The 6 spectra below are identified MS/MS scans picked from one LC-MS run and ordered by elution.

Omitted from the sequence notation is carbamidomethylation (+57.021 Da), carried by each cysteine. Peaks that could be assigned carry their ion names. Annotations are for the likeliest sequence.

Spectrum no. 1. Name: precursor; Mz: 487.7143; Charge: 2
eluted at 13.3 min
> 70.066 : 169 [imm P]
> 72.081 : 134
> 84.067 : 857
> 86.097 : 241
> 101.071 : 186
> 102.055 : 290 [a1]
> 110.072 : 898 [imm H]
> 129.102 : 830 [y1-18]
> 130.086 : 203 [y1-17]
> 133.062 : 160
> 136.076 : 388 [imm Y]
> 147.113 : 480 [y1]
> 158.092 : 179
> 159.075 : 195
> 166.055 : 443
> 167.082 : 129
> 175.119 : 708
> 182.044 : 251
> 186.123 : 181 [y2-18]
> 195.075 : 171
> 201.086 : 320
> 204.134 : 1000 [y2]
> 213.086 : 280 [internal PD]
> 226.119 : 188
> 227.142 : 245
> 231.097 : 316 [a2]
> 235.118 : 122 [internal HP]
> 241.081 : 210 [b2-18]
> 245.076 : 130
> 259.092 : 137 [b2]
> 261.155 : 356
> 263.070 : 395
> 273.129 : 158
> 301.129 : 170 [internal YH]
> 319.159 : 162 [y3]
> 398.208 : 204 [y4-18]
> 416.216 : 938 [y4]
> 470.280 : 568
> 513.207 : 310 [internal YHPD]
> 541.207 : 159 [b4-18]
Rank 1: EEYHPDGK
Estimated probability: 0.99
Mods: none | Molecular formula: C42H59N11O16 | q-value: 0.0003 | Precursor neutral mass: 973.414 Da | Order not shown by the fragments: Y3-H4

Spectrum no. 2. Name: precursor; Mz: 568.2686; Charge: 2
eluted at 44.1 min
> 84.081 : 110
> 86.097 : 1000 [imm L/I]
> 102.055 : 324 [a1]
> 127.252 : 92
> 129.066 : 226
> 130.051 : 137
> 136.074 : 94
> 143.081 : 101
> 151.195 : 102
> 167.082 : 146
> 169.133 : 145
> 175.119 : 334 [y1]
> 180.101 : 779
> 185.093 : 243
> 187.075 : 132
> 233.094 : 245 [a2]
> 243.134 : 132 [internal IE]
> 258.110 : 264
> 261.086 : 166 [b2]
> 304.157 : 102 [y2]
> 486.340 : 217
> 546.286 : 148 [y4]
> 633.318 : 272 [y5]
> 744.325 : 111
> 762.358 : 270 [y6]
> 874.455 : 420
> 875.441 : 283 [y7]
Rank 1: EMIESLEER
Estimated probability: 0.99
Mods: none | Molecular formula: C46H78N12O19S | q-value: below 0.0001 | Precursor neutral mass: 1134.523 Da | Order not shown by the fragments: E1-M2, L6-E7

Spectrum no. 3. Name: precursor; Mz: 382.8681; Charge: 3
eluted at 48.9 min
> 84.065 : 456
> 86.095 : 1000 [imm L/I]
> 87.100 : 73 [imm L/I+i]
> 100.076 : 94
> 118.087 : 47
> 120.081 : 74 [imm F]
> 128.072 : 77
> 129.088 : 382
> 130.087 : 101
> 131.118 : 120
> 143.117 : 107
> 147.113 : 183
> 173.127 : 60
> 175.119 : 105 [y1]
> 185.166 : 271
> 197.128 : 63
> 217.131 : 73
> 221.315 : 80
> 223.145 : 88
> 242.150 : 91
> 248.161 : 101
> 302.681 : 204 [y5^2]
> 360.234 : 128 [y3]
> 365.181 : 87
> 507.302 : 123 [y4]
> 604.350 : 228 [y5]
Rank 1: EQGIDPFGKR
Estimated probability: 0.90
Mods: none | Molecular formula: C50H79N15O16 | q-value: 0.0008 | Precursor neutral mass: 1145.582 Da | Order not shown by the fragments: E1-D5, G8-K9

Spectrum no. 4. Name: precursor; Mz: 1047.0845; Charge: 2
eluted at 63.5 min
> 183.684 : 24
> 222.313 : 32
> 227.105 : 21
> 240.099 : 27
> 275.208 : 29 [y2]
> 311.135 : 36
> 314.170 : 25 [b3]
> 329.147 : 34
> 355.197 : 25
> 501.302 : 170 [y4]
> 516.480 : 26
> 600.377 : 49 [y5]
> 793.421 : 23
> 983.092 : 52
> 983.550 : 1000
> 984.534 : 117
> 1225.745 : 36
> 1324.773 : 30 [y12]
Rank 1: LAEQAQQVQAVVEVVPEKK
Estimated probability: 0.90
Mods: none | Molecular formula: C92H157N25O30 | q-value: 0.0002 | Precursor neutral mass: 2092.154 Da | Order not shown by the fragments: L1-E3, Q4-Q7, V8-V14, P16-E17

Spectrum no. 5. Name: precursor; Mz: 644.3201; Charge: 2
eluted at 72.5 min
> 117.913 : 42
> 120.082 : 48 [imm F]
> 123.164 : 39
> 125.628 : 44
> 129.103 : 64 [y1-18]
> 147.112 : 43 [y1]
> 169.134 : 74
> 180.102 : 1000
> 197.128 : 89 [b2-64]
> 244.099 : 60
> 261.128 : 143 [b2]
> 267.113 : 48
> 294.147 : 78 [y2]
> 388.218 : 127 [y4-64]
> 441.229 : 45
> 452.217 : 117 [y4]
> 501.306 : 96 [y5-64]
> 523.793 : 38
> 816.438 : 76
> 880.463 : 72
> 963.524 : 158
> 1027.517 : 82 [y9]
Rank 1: LM[+15.9949]FSDILGTM[+15.9949]K
Estimated probability: 0.90
Mods: oxidation on M2 and oxidation on M10 | Molecular formula: C56H94N12O18S2 | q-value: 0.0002 | Precursor neutral mass: 1286.626 Da | Order not shown by the fragments: L1-M2, F3-L7, G8-T9

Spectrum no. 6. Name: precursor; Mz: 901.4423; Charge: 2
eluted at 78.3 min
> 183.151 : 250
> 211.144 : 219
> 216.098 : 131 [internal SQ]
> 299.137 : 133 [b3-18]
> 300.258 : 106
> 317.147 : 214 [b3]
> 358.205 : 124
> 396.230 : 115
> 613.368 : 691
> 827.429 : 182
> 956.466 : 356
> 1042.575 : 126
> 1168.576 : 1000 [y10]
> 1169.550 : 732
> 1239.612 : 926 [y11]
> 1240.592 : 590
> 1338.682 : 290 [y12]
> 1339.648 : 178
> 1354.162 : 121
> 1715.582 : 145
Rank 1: TSQFVAPDELFAGYTR
Estimated probability: 0.90
Mods: none | Molecular formula: C82H120N20O26 | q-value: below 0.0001 | Precursor neutral mass: 1800.870 Da | Order not shown by the fragments: T1-Q3, P7-R16

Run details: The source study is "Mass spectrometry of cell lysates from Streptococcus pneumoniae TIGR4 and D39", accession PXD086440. Species in the dataset: Streptococcus pneumoniae TIGR4 and Streptococcus pneumoniae D39. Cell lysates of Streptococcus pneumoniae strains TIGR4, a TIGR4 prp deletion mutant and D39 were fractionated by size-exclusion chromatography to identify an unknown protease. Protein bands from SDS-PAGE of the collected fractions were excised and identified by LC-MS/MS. Sample conditions: strain: TIGR4; genotype: wild type; material: cell lysate; extract: size-exclusion fractions 4-5, >10 kDa, SDS-PAGE band. The peptides result from digestion with trypsin. Acquired on Q Exactive HF.